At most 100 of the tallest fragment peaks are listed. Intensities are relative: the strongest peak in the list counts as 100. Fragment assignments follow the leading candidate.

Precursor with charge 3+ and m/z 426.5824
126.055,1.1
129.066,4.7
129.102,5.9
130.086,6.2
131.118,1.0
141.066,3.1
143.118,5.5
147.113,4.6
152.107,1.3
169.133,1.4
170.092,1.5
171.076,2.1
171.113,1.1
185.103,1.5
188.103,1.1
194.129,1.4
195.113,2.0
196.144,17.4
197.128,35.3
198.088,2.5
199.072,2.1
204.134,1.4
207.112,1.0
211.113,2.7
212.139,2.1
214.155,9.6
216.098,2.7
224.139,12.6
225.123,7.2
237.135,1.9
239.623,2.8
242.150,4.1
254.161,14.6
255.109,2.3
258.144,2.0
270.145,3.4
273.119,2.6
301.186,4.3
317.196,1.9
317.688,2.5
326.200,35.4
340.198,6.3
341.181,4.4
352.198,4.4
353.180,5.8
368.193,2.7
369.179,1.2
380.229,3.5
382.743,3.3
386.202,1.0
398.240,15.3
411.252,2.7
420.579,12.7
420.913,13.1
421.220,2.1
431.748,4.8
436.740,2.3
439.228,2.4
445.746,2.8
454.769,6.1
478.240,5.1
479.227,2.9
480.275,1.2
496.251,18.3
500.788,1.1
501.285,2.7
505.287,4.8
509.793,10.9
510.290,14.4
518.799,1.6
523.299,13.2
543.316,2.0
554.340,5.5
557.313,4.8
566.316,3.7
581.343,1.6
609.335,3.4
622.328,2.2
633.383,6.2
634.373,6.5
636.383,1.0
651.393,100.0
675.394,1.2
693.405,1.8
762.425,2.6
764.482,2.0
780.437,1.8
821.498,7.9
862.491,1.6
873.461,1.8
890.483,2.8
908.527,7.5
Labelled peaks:
ion	m/z
y(1)-18	129.102
y(1)-17	130.086
int GL-28	143.118
y(1)	147.113
int GL	171.113
int QS-28	188.103
int PP	195.113
int QS-18	198.088
y(2)	204.134
a(2)	214.155
int QS	216.098
b(2)-18	224.139
b(2)-17	225.123
b(2)	242.150
int PR	254.161
int QSG-18	255.109
int SGL	258.144
int QSG	273.119
y(3)	301.186
y(6)-17^2+	317.688
y(6)^2+	326.200
b(3)-18	352.198
b(3)-17	353.180
y(4)-18	380.229
y(7)^2+	382.743
int LQSG	386.202
y(4)	398.240
y(8)^2+	411.252
precursor-18^3+	420.579
precursor-18^3+ isotope	420.913
b(8)-18^2+	431.748
b(4)-18	439.228
y(9)^2+	454.769
b(9)-18^2+	480.275
b(5)-18	496.251
int PRPPG	505.287
y(10)-18^2+	509.793
y(10)-17^2+	510.290
y(10)^2+	518.799
y(5)	554.340
b(11)-18^2+	557.313
b(11)^2+	566.316
b(6)-18	609.335
y(6)-17	634.373
y(6)	651.393
y(7)	764.482
y(8)	821.498
b(8)-18	862.491
y(9)	908.527
Leading candidate: QLQSGLPRPPGK 0.99
Modifications: none
Calculated monoisotopic mass: 1276.7252 Da
Intensity explained: 71%
From protein: Fibroblast growth factor 3 (FGF3, P11487)
Species: Homo sapiens
Neutral mass: 1276.725 Da

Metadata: Sample species: Homo sapiens. enzyme=trypsin. Fragmentation mode: HCD.